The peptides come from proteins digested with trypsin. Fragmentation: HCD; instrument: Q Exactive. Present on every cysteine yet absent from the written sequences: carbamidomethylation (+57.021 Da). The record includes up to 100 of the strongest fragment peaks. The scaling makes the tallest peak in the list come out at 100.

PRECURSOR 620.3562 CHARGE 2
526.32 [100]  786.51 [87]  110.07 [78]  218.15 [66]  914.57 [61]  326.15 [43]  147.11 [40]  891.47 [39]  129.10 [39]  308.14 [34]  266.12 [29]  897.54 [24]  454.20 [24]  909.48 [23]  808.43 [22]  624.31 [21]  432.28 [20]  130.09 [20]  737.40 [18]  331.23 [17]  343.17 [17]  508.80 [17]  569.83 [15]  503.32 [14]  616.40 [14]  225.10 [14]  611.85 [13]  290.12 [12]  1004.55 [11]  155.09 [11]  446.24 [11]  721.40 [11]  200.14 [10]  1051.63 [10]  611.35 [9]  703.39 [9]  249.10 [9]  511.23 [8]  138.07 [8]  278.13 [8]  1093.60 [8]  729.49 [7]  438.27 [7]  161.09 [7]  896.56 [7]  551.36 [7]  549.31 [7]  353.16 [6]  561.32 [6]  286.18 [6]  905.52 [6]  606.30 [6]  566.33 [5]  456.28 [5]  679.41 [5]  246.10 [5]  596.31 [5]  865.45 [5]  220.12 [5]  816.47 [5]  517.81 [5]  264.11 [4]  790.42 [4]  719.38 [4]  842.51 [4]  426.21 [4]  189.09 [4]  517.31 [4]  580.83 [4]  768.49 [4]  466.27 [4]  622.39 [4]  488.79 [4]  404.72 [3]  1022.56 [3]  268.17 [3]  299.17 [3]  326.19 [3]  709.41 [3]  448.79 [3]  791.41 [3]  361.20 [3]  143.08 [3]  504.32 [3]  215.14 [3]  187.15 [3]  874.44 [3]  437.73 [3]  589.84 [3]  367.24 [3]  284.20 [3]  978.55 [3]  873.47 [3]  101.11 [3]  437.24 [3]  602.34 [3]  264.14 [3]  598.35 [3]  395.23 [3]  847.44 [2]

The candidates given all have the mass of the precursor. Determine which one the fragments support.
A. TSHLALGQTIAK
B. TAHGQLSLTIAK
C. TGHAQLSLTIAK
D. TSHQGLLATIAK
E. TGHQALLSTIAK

Final answer: D, TSHQGLLATIAK. Matching the b and y ions to the spectrum gives 15 for A, 10 for B, 10 for C, 23 for D and 12 for E.

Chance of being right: 99%
Peak annotations: 147.11 [y1] | 218.15 [y2] | 331.23 [y3] | 432.28 [y4] | 503.32 [y5] | 616.40 [y6] | 729.49 [y7] | 786.51 [y8] | 914.57 [y9] | 1051.63 [y10] | 526.32 [y10++] | 569.83 [y11++] | 189.09 [b2] | 326.15 [b3] | 454.20 [b4] | 511.23 [b5] | 624.31 [b6] | 737.40 [b7] | 808.43 [b8] | 404.72 [b8++] | 909.48 [b9] | 1022.56 [b10] | 1093.60 [b11] | 129.10 [y1-H2O] | 130.09 [y1-NH3] | 200.14 [y2-H2O] | 896.56 [y9-H2O] | 897.54 [y9-NH3] | 448.79 [y9-H2O++] | 517.31 [y10-H2O++] | 561.32 [y11-NH3++] | 308.14 [b3-H2O] | 606.30 [b6-H2O] | 719.38 [b7-H2O] | 790.42 [b8-H2O] | 791.41 [b8-NH3] | 891.47 [b9-H2O] | 446.24 [b9-H2O++] | 1004.55 [b10-H2O] | 161.09 [a2] | 426.21 [a4] | 596.31 [a6] | 611.35 [p-H2O++] | 611.85 [p-NH3++] | 187.15 [int. TI-CO] | 215.14 [int. TI] | 225.10 [int. SH] | 266.12 [int. HQ] | 268.17 [int. LAT-H2O] | 284.20 [int. GLL] | 286.18 [int. LAT] | 299.17 [int. QGL] | 353.16 [int. SHQ] | 101.11 [imm(K)] | 110.07 [imm(H)] | 517.81 [y10-H2O++ isotope]